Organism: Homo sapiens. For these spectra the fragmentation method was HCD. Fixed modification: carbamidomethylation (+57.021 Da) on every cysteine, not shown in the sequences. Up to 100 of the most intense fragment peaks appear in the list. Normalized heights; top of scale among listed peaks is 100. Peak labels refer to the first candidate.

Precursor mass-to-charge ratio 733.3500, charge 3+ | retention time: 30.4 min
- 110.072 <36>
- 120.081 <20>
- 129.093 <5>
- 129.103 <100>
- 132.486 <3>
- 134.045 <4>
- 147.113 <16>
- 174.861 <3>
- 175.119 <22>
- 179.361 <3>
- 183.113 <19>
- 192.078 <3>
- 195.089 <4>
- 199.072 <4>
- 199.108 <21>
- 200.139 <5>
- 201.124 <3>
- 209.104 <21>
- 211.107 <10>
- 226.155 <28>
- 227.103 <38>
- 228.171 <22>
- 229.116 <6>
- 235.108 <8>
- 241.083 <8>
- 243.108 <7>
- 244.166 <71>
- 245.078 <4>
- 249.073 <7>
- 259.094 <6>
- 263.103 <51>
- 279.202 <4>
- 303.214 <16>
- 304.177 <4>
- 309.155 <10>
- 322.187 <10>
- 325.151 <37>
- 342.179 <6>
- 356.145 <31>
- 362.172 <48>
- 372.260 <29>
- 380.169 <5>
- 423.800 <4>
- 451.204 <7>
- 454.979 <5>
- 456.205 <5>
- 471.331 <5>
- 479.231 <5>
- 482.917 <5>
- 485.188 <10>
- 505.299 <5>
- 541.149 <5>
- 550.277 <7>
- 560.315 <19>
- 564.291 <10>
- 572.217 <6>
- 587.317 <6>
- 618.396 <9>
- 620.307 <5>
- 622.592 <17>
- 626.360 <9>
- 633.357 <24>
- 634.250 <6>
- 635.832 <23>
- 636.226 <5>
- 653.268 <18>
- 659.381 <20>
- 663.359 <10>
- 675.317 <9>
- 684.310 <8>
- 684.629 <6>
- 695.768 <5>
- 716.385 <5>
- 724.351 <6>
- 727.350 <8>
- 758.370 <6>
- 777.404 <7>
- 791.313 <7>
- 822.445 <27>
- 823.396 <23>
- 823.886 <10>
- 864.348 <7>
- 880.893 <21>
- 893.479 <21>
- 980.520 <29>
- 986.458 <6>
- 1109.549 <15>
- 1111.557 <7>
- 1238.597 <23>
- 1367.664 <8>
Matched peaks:
110.072	immonium H
120.081	immonium F
129.103	y1-18
147.113	y1
183.113	a2
211.107	b2
226.155	y2-18
244.166	y2
325.151	b3
362.172	DFV internal
372.260	y3
471.331	y4
618.396	y5
635.832	y10^2
684.310	b6
727.350	prec-18^3
823.396	y13^2
864.348	b14^2
880.893	y14^2
1367.664	y11-18
Candidates:
- [Gln->pyro-Glu]-QVNLDMEDHRDEDFVKPK [0.99]
Modified residues: cyclisation to pyroglutamate on the N-terminus | Elemental formula: C94H144N26O33S | Monoisotopic mass: 2197.0110 Da | Precursor error: +7.8 ppm | From protein: NSFL1 cofactor p47 (NSFL1C, Q9UNZ2) | Position in protein: 230-247 | Organism: Homo sapiens | Measured neutral mass: 2197.028 Da | Order not fixed by the main ion series: Q1-V2, E7-D8, H9-D13